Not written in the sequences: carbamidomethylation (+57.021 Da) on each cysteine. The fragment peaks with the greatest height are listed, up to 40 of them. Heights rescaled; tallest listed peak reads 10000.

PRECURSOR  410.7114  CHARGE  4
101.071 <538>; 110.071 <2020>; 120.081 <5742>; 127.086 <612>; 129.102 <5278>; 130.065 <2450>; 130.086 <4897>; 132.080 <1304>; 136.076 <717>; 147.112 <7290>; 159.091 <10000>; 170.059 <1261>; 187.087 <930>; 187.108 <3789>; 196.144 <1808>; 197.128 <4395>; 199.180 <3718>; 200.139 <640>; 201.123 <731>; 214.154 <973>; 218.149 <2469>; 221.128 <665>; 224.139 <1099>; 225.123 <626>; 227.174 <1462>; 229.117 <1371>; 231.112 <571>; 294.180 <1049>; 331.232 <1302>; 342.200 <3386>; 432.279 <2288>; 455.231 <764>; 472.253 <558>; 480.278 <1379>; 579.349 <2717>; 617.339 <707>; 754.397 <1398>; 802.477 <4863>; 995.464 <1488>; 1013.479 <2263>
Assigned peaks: y_1 +K at 147.112, y_4 +GYI at 480.278, y_5 +H at 617.339, y_6 +H at 754.397, y_9 +GSD at 1013.479, b_2 +II at 227.174, b_3 +D at 342.200, y_1-H2O at 129.102, y_1-NH3 at 130.086, y_9-H2O at 995.464, a_2 at 199.180, int. ID-CO at 201.123, int. ID at 229.117, H immonium at 110.071, Y immonium at 136.076, W immonium at 159.091
Best match: IIDVWGSDHHGYIK
ID confidence: 99%
Could also be: none in contention
Modified residues: none | Formula: C76H110N20O21 | Intensity explained: 53% | Backbone bonds with an ion: 7 of 13 | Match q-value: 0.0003 | Order not shown by the fragments: V4-W5, G6-D8, G11-I13

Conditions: The digest was prepared with trypsin. Run on Q Exactive. Processing: isotope clusters collapsed and converted to charge 1; other peaks left as measured.